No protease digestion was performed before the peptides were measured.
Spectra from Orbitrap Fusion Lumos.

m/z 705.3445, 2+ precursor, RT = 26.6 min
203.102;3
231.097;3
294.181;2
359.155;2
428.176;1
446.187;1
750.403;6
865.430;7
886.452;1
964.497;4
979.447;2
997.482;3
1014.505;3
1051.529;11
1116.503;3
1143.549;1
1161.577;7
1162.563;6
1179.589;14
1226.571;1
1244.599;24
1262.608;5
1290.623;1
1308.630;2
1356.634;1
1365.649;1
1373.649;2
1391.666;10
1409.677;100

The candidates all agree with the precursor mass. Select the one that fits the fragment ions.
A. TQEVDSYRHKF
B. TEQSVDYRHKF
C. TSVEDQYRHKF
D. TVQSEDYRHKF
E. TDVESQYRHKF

Answer: B

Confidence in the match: confident
Annotated peaks:
294.181	y2
750.403	y5
865.430	y6
964.497	y7
1051.529	y8
1179.589	y9
1308.630	y10
231.097	b2
359.155	b3
446.187	b4
979.447	b8
1116.503	b9
1244.599	b10
1161.577	y9-H2O
1162.563	y9-NH3
1290.623	y10-H2O
428.176	b4-H2O
203.102	a2
1409.677	parent